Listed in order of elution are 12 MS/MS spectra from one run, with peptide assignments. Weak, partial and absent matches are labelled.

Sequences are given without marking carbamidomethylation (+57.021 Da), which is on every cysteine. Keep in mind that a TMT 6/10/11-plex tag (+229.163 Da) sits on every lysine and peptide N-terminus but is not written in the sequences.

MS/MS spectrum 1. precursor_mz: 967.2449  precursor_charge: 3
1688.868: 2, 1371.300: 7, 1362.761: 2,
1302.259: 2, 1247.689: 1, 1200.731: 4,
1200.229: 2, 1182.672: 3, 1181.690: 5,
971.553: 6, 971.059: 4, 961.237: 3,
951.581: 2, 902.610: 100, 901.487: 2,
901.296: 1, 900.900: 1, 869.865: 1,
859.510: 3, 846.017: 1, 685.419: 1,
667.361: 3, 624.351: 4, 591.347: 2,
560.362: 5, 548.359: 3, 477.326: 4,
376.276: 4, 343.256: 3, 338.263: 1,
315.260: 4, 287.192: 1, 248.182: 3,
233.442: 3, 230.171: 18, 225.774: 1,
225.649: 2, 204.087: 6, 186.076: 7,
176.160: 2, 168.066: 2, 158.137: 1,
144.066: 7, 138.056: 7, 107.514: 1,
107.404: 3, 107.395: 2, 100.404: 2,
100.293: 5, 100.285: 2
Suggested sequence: KGHHEAEIKPLAQSHATK at M+1
Estimated confidence: medium, 65%
Also possible: KGHHEAELKPLAQSHATK at M+1 (very low, 25%)
Peak identities for the first candidate:
376.276 y(1)+ +K
477.326 y(2)+ +T
548.359 y(3)+ +A
685.419 y(4)+ +H
971.553 y(7)+ +AQS
1181.690 y(9)+ +PL
591.347 y(9)++
1247.689 b(7)+
624.351 b(7)++
859.510 b(9)++ +IK
961.237 p-NH3+++
230.171 intact tag

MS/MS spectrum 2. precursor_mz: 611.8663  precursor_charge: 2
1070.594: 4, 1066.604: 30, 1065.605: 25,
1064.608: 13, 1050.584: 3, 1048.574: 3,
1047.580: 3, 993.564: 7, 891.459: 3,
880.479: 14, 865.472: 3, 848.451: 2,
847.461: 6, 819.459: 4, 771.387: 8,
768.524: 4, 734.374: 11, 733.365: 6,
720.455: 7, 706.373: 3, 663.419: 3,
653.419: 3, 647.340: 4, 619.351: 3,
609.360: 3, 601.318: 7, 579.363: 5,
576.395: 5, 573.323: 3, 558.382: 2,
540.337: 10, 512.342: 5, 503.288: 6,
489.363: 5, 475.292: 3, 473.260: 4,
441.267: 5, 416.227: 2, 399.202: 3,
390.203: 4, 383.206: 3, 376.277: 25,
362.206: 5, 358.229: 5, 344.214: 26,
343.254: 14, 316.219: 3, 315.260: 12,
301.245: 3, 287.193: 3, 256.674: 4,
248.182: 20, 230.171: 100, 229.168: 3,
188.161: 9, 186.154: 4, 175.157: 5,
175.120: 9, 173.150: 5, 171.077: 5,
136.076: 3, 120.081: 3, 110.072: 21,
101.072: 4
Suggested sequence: LCGSSLK
Estimated confidence: high, 99%
Formula: C47[13C]8H97N11[15N]2O15S | Organism: Homo sapiens | Cleavage: one end was not made by the enzyme
Peak identities:
376.277 y(1)+ +K
489.363 y(2)+ +L
576.395 y(3)+ +S
663.419 y(4)+ +S
720.455 y(5)+ +G
880.479 y(6)+ +C
343.254 b(1)+ +L
503.288 b(2)+ +C
647.340 b(4)+ +GS
734.374 b(5)+ +S
847.461 b(6)+ +L
558.382 y(3)-H2O+
315.260 a(1)+
475.292 a(2)+
619.351 a(4)+
819.459 a(6)+
230.171 intact tag

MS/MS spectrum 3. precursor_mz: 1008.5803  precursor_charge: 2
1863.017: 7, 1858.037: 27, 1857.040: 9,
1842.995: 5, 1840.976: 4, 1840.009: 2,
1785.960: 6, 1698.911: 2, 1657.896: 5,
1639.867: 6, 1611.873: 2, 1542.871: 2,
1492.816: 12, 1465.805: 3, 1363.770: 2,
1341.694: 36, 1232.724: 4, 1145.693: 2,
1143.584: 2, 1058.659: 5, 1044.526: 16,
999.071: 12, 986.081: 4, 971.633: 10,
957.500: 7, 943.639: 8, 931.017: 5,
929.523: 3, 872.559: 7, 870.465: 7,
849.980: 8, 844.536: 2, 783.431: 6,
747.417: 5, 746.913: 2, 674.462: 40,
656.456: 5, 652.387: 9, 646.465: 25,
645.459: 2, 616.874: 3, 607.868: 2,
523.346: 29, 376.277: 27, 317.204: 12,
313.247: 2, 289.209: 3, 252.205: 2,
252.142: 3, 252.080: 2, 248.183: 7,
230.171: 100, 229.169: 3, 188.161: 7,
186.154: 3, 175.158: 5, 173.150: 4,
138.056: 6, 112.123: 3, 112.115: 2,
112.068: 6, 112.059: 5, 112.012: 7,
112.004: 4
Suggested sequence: SKPTVSSSMEFK at M+1
Estimated confidence: high, 99%
Formula: C81[13C]12H154N17[15N]3O26S | Organism: Homo sapiens
Peak identities:
376.277 y(1)+ +K
523.346 y(2)+ +F
652.387 y(3)+ +E
783.431 y(4)+ +M
870.465 y(5)+ +S
957.500 y(6)+ +S
1044.526 y(7)+ +S
1143.584 y(8)+ +V
1341.694 y(10)+ +PT
849.980 y(11)++ +K
317.204 b(1)+ +S
674.462 b(2)+ +K
872.559 b(4)+ +PT
971.633 b(5)+ +V
1058.659 b(6)+ +S
1145.693 b(7)+ +S
1232.724 b(8)+ +S
616.874 b(8)++
1363.770 b(9)+ +M
1492.816 b(10)+ +E
746.913 b(10)++
1639.867 b(11)+ +F
656.456 b(2)-H2O+
607.868 b(8)-H2O++
289.209 a(1)+
646.465 a(2)+
943.639 a(5)+
999.071 p-H2O++
230.171 intact tag
747.417 b(10)++ isotope

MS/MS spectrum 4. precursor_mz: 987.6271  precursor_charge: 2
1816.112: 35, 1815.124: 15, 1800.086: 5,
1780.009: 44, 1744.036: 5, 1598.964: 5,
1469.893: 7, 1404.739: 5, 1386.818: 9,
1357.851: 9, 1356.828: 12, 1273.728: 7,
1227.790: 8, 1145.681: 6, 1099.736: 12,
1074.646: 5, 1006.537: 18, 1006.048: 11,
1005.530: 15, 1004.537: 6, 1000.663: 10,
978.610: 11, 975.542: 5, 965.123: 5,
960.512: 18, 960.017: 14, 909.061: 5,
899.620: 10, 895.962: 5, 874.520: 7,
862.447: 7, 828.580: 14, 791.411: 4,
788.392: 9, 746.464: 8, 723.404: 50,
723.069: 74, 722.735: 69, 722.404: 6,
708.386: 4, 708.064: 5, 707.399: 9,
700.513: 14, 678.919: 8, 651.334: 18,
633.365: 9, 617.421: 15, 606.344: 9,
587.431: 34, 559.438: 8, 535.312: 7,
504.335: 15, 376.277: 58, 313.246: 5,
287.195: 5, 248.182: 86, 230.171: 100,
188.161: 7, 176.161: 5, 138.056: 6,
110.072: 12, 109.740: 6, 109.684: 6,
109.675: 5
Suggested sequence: KLQATVQELQK at M+1
Estimated confidence: high, 99%
Formula: C80[13C]12H160N19[15N]3O24 | Organism: Homo sapiens
Peak identities:
376.277 y(1)+ +K
504.335 y(2)+ +Q
617.421 y(3)+ +L
746.464 y(4)+ +E
874.520 y(5)+ +Q
1074.646 y(7)+ +TV
1145.681 y(8)+ +A
1273.728 y(9)+ +Q
1386.818 y(10)+ +L
587.431 b(1)+ +K
700.513 b(2)+ +L
828.580 b(3)+ +Q
899.620 b(4)+ +A
1000.663 b(5)+ +T
1099.736 b(6)+ +V
1227.790 b(7)+ +Q
1356.828 b(8)+ +E
678.919 b(8)++
1469.893 b(9)+ +L
559.438 a(1)+
978.610 p-NH3++
230.171 intact tag

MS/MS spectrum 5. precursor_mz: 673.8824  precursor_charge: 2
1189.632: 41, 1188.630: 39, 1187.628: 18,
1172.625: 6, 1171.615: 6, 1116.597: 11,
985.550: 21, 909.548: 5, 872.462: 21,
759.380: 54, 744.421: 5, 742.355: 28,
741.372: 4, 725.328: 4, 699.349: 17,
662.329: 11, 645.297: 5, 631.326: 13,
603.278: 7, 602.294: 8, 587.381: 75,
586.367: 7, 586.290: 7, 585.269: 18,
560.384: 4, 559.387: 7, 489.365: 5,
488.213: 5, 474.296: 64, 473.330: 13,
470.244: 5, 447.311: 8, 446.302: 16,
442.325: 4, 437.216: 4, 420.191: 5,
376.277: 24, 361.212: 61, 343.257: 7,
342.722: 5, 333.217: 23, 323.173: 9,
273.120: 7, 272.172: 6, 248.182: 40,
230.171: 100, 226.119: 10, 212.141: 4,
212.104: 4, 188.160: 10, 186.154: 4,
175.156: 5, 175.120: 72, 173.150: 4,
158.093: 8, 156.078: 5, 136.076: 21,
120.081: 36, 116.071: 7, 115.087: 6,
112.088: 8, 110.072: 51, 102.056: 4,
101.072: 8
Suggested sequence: MILPPQFDR at M+1
Estimated confidence: high, 99%
Formula: C59[13C]4H101N14[15N]O15S | Organism: Homo sapiens
Peak identities:
175.120 y(1)+ +R
437.216 y(3)+ +FD
662.329 y(5)+ +PQ
759.380 y(6)+ +P
872.462 y(7)+ +L
985.550 y(8)+ +I
361.212 b(1)+ +M
474.296 b(2)+ +I
587.381 b(3)+ +L
909.548 b(6)+ +PPQ
158.093 y(1)-NH3+
273.120 y(2)-NH3+
420.191 y(3)-NH3+
645.297 y(5)-NH3+
741.372 y(6)-H2O+
742.355 y(6)-NH3+
333.217 a(1)+
446.302 a(2)+
559.387 a(3)+
226.119 int(PQ)
323.173 int(PPQ)
470.244 int(PPQF)
488.213 int(PQFD)
585.269 int(PPQFD)
101.072 Imm-Q
112.088 Imm-R-NH3
120.081 Imm-F
230.171 intact tag

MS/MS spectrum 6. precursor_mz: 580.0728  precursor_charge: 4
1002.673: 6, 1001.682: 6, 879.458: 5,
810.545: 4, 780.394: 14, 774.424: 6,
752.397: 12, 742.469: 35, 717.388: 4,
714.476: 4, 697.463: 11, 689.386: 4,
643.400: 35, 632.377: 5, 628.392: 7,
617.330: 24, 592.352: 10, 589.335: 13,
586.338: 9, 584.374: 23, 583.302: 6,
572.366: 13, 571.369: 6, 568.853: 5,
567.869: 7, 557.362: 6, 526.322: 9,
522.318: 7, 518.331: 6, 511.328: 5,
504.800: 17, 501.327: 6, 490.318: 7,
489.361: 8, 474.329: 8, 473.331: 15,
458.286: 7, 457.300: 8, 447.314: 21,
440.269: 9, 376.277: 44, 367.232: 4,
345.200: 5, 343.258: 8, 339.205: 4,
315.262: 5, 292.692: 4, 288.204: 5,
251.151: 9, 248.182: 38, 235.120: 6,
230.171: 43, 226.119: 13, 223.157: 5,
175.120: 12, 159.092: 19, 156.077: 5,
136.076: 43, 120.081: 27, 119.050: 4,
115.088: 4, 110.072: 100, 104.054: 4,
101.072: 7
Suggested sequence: GIGCYVWDTPQILHAK at M+1
Estimated confidence: high, 98%
Formula: C101[13C]8H168N24[15N]2O27S | Organism: Homo sapiens
Peak identities:
376.277 y(1)+ +K
447.314 y(2)+ +A
584.374 y(3)+ +H
292.692 y(3)++
697.463 y(4)+ +L
810.545 y(5)+ +I
518.331 y(7)++ +PQ
568.853 y(8)++ +T
457.300 b(3)+ +GIG
617.330 b(4)+ +C
780.394 b(5)+ +Y
879.458 b(6)+ +V
589.335 a(4)+
752.397 a(5)+
339.205 int(PQI)
101.072 Imm-Q
110.072 Imm-H
136.076 Imm-Y
159.092 Imm-W
230.171 intact tag

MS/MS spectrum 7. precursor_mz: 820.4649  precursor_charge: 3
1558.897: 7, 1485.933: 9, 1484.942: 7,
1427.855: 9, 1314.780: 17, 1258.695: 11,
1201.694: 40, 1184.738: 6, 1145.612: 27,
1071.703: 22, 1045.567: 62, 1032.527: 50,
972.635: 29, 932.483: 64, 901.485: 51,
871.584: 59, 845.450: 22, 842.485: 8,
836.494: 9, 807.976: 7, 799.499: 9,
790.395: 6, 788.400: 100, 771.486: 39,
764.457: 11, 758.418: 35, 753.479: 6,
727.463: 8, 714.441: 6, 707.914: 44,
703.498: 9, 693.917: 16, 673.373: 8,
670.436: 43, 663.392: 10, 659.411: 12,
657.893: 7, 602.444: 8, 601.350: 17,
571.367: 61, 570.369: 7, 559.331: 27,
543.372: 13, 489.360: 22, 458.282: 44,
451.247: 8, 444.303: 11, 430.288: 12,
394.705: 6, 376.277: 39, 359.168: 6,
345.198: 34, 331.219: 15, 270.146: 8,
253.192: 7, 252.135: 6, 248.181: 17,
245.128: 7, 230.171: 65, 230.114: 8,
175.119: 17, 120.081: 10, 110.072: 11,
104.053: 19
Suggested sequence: no reliable match

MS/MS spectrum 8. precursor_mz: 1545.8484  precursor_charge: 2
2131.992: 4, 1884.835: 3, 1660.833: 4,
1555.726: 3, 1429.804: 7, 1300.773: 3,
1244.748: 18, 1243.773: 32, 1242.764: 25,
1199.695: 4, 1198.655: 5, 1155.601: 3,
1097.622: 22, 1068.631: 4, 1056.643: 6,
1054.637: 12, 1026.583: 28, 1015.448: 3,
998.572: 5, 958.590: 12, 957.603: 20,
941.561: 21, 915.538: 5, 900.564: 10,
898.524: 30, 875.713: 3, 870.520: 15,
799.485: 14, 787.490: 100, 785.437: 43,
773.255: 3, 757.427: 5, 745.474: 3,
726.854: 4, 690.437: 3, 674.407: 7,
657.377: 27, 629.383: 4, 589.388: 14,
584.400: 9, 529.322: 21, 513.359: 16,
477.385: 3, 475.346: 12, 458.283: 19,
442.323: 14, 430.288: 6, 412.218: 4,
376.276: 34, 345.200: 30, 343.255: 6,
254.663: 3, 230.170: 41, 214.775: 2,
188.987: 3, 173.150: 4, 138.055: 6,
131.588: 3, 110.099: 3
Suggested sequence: DIAQQLQATCTSLGSSIQGLPTNVK at M+2
Estimated confidence: high, 99%
Formula: C126[13C]8H228N34[15N]2O44S | Organism: Homo sapiens
Peak identities:
376.276 y(1)+ +K
475.346 y(2)+ +V
589.388 y(3)+ +N
690.437 y(4)+ +T
787.490 y(5)+ +P
900.564 y(6)+ +L
957.603 y(7)+ +G
345.200 b(1)+ +D
458.283 b(2)+ +I
529.322 b(3)+ +A
657.377 b(4)+ +Q
785.437 b(5)+ +Q
898.524 b(6)+ +L
1026.583 b(7)+ +Q
1097.622 b(8)+ +A
1198.655 b(9)+ +T
1068.631 y(8)-NH3+
430.288 a(2)+
629.383 a(4)+
412.218 int(PTNV)
230.170 intact tag

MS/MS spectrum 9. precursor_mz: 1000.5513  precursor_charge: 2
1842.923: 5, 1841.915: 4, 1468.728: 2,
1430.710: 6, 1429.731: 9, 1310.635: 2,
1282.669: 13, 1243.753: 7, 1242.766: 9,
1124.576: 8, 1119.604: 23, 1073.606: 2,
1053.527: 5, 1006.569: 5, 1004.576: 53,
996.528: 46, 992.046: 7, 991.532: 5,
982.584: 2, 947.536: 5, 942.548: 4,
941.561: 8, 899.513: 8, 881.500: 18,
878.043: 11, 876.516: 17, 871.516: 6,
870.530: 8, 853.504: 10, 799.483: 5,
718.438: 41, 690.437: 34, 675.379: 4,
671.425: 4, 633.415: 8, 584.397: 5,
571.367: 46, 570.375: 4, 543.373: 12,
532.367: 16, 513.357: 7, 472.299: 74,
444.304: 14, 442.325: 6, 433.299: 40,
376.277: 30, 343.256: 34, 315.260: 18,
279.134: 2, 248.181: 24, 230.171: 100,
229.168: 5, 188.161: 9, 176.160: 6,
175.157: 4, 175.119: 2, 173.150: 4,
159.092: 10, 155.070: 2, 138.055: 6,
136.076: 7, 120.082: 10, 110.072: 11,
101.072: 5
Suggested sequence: LEVFYN[Deamidated]GAWGTVGK
Estimated confidence: high, 99%
Formula: C89[13C]8H144N18[15N]2O25 | Organism: Homo sapiens
Peak identities:
376.277 y(1)+ +K
433.299 y(2)+ +G
532.367 y(3)+ +V
633.415 y(4)+ +T
690.437 y(5)+ +G
876.516 y(6)+ +W
1004.576 y(8)+ +GA
1119.604 y(9)+ +N[Deamidated]
1282.669 y(10)+ +Y
1429.731 y(11)+ +F
343.256 b(1)+ +L
472.299 b(2)+ +E
571.367 b(3)+ +V
718.438 b(4)+ +F
881.500 b(5)+ +Y
996.528 b(6)+ +N[Deamidated]
1468.728 b(11)+
315.260 a(1)+
444.304 a(2)+
543.373 a(3)+
853.504 a(5)+
992.046 p-NH3++
120.082 Imm-F
136.076 Imm-Y
159.092 Imm-W
230.171 intact tag

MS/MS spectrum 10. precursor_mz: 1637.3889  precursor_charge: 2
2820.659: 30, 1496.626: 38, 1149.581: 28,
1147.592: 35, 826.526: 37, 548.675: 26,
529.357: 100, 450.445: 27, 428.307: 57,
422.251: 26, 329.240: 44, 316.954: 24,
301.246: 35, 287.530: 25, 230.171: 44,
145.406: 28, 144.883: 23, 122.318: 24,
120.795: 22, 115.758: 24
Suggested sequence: VVTPLSPPTNLHLEANPDTGVLTVSWER at M+2
Estimated confidence: low, 60%
Peak identities:
329.240 b(1)+ +V
428.307 b(2)+ +V
529.357 b(3)+ +T
826.526 b(6)+ +PLS
301.246 a(1)+
230.171 intact tag

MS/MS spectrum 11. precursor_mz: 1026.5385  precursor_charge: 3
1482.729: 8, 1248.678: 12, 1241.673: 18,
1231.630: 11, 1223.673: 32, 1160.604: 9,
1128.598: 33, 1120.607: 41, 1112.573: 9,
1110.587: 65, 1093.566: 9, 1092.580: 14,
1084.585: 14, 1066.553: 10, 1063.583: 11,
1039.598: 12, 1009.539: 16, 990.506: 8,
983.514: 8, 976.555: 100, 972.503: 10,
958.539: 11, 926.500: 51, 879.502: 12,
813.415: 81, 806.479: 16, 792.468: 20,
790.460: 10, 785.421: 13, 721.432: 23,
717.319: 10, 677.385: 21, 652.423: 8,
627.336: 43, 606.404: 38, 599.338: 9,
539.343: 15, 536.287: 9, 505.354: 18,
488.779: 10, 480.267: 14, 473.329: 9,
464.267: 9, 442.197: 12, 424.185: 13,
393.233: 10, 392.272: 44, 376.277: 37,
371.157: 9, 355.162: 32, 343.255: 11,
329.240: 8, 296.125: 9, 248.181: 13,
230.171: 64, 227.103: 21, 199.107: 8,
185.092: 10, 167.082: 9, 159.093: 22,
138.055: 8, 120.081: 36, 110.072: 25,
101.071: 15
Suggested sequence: unassigned

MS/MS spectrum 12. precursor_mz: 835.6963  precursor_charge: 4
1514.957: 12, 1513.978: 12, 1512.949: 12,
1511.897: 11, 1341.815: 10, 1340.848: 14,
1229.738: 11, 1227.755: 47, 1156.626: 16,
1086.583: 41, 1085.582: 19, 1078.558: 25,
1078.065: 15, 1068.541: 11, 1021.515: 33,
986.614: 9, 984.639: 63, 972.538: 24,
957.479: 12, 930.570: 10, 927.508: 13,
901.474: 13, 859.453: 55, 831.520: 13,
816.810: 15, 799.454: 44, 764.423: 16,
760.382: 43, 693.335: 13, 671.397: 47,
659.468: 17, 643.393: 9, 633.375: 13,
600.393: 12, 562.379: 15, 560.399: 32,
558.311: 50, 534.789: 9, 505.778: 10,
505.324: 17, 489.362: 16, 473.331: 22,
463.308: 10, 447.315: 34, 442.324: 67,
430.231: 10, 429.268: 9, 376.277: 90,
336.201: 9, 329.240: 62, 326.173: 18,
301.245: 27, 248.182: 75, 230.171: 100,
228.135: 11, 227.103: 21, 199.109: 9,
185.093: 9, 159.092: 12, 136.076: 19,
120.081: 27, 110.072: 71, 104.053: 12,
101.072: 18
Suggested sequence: VLTNMTHEDDVPIN[Deamidated]CTMVLLHIVSK at M+1
Estimated confidence: very low, 35%
Also possible: VLTNMTHEDDVPINCTMVLLHIVSK at M+2 (very low, 10%)
Peak identities for the first candidate:
376.277 y(1)+ +K
463.308 y(2)+ +S
562.379 y(3)+ +V
329.240 b(1)+ +V
442.324 b(2)+ +L
693.335 b(10)++
301.245 a(1)+
326.173 int(PIN[Deamidated])
104.053 Imm-M
110.072 Imm-H
230.171 intact tag

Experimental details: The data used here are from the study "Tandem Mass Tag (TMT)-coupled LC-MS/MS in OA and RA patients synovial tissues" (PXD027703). In terms of species, the sample is from Homo sapiens. The sample: run type: fraction series; material: synovial tissue; mixed groups: rheumatoid arthritis pools and osteoarthritis pools; extract: high pH reversed-phase peptide fraction. Digestion enzyme: trypsin. Which instrument and fragmentation? Q Exactive and HCD.